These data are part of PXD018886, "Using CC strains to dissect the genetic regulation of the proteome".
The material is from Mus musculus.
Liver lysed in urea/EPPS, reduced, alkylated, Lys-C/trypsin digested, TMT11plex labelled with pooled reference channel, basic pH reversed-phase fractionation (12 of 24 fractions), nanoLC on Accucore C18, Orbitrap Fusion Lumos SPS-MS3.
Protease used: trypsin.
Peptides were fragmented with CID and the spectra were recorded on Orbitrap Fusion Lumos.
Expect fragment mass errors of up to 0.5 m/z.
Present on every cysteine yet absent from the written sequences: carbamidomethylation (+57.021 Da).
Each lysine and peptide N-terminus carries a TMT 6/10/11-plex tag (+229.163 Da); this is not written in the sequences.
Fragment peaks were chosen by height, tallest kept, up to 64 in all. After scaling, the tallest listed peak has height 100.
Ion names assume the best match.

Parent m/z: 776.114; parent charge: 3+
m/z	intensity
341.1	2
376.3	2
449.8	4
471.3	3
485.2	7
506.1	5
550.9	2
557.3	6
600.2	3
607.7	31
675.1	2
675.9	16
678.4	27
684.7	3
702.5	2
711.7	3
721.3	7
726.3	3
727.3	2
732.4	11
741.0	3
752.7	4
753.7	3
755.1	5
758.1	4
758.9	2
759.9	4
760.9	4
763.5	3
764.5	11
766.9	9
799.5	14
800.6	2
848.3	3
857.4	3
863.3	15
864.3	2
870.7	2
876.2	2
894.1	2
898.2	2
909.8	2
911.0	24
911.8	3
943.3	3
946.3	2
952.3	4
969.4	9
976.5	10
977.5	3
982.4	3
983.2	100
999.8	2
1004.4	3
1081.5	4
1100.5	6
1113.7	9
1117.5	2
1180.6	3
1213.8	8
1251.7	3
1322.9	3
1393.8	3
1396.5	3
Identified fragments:
mz,ion
506.1,y4
550.9,b8²⁺
607.7,b9²⁺ or b12³⁺
675.9,b10²⁺
678.4,b14³⁺
732.4,b11²⁺
764.5,y11²⁺
799.5,b5
800.6,b5 iso1
863.3,y5
864.3,y5 iso1
911.0,b12²⁺
969.4,b7
976.5,y6
977.5,y6 iso1
1100.5,b8
1113.7,y7
1213.8,b9
Best match: VILEDVAMLHIKPDQF
Posterior probability: 0.99
Close rivals: none
Modifications: only the fixed ones; Molecular formula: C102[13C]8H178N22[15N]2O28S; Calculated mass: 2325.3172 Da; Bonds covered: 8 of 15; Source protein: Bifunctional glutamate/proline--tRNA ligase (Eprs1, Q8CGC7); Organism: Mus musculus; Precursor neutral mass: 2325.320 Da; Specificity: one end was not made by the enzyme; Order taken from the database: V1-D5, V6-A7, P13-D14, Q15-F16